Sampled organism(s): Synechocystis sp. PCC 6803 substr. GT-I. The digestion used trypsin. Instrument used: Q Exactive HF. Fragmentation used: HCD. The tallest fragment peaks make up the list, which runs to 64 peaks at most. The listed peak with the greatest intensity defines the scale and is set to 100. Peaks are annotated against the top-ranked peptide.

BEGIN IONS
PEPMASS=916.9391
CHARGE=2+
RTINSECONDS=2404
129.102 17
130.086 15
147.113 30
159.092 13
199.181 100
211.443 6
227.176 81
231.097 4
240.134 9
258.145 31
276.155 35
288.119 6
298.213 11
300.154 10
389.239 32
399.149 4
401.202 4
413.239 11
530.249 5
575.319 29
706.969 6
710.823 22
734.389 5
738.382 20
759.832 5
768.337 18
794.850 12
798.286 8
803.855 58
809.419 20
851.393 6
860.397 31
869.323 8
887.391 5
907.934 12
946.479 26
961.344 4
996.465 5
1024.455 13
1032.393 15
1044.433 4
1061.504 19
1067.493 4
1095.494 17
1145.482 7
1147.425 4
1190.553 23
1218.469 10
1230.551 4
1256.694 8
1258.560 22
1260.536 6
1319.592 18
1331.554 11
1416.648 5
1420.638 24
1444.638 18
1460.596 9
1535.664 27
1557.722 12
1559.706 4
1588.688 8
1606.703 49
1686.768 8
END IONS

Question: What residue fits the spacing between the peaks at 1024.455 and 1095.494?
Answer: Observed 71.039, residue mass 71.037, matched to alanine (A).

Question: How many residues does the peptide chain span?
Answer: Residue count: 15.

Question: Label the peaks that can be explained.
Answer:
| m/z | ion |
|---|---|
| 199.181 | a2 |
| 227.176 | b2 |
| 803.855 | y13^2 |
| 1606.703 | y13 |
| 276.155 | y2 |
| 389.239 | y3 |
| 258.145 | y2-H2O |
| 860.397 | y14^2 |
| 147.113 | y1 |
| 575.319 | y4 |
| 1535.664 | y12 |
| 946.479 | y7 |
| 1420.638 | y11 |
| 1190.553 | y9 |
| 1258.560 | b11 |
| 710.823 | y11^2 |
| 809.419 | y6 |
| 738.382 | y5 |
| 1061.504 | y8 |
| 1444.638 | b12 |
| 768.337 | y12^2 |
| 1319.592 | y10 |
| 129.102 | y1-H2O |
| 1095.494 | b10 |
| 130.086 | y1-NH3 |
| 159.092 | imm. W |
| 1024.455 | b9 |
| 907.934 | p-H2O^2 |
| 1557.722 | b13 |
| 794.850 | y13-H2O^2 |
| 413.239 | b4 |
| 298.213 | b3 |
| 300.154 | int LAD |
| 1588.688 | y13-H2O |
| 1686.768 | b14 |
| 851.393 | y14-H2O^2 |
| 288.119 | int ADT |
| 1416.648 | a12 |
| 996.465 | a9 |
| 231.097 | int TE |
| 401.202 | int LADT |

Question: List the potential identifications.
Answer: ILADTEEDHAYWLEK, probability 0.99

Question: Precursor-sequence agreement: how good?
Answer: theoretical_mz=916.9387; error=+0.4 ppm.

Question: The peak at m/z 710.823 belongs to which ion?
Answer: The peak at m/z 710.823 belongs to y11^2, i.e. the last 11 residues (TEEDHAYWLEK), charge 2+.